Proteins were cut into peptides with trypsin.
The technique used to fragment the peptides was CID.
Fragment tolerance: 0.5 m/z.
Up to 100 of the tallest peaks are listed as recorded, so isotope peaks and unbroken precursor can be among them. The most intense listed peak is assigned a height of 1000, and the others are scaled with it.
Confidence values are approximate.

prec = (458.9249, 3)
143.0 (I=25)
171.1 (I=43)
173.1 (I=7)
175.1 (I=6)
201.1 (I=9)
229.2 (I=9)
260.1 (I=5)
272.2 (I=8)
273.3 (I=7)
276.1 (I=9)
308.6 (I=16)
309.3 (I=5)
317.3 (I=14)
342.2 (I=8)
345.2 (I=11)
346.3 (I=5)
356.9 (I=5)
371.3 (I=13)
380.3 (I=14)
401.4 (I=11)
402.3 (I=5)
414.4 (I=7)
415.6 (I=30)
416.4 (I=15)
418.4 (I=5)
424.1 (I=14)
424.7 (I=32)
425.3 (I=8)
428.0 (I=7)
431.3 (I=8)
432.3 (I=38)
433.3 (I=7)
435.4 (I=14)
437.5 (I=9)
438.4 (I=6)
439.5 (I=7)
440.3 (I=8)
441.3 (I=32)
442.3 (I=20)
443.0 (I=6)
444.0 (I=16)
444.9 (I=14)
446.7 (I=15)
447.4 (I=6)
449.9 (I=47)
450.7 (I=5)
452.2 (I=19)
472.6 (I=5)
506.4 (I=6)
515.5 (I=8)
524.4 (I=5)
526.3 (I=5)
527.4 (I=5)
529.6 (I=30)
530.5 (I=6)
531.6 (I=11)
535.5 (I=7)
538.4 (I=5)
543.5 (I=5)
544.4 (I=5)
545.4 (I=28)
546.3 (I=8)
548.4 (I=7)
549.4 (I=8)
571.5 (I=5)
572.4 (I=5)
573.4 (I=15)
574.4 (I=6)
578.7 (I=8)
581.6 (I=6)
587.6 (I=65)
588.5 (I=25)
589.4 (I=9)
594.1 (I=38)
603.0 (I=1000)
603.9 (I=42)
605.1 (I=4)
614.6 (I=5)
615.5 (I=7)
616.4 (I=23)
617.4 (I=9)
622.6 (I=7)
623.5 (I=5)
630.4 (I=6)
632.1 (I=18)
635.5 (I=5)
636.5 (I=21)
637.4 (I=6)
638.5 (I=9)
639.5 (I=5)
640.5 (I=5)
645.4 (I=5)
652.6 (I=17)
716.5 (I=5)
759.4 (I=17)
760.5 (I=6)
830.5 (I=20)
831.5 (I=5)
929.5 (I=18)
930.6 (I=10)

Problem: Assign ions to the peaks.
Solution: 603.0 = y11^2+, 171.1 = b2, 432.3 = y4, 529.6 = y10^2+, 415.6 = b8^2+, 545.4 = y5, 616.4 = y6, 830.5 = b8, 617.4 = y6 isotope, 546.3 = y5 isotope, 433.3 = y4 isotope, 831.5 = b8 isotope

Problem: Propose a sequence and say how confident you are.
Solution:
1. AVFKPSEALDLGK (confident)

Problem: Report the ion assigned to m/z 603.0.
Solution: What appears at m/z 603.0 is y11^2+, namely the last 11 residues (FKPSEALDLGK), charge 2+.

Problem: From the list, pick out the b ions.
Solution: b2 and b8.